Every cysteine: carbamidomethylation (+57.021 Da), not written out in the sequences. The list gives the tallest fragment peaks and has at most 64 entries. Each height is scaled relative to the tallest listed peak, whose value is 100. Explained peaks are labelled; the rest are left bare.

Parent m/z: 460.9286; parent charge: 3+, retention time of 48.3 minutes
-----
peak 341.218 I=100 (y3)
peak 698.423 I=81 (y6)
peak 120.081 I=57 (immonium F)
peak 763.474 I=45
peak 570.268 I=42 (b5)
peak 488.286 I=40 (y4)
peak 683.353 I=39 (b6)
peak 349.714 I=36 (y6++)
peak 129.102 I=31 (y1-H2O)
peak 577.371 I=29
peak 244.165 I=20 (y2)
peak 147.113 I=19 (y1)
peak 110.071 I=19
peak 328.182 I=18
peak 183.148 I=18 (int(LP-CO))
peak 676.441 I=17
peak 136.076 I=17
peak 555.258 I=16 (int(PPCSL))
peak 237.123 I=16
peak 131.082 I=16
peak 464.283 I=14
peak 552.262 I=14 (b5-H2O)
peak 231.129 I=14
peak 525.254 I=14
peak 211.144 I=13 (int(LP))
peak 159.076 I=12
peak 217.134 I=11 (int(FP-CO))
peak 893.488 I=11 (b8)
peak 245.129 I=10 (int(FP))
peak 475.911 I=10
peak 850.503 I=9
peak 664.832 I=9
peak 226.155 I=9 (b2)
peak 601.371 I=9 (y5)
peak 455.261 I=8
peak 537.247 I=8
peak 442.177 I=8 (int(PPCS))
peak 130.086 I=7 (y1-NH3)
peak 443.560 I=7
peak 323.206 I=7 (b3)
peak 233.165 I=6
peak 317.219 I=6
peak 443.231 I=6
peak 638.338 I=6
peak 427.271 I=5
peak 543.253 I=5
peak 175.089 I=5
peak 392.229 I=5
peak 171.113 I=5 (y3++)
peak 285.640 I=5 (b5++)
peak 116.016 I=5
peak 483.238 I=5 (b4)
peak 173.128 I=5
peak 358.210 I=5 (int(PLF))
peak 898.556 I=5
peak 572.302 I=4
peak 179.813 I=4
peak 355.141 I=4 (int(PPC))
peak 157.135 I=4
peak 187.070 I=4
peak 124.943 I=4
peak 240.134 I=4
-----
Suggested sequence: KPPCSLPLFPPK
Conf.: 99%
Mods: only the fixed ones; Precursor neutral mass: 1379.764 Da

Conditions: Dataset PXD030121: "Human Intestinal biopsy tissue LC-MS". The sample was taken from Homo sapiens. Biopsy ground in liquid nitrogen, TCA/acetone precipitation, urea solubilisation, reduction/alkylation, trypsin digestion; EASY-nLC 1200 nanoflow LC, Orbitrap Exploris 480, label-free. Sample conditions: material: colon biopsy tissue; clinical group: severe ulcerative colitis; treatment: none (no infliximab history). Proteolysis: trypsin. Which instrument and fragmentation? Orbitrap Exploris 480 and HCD.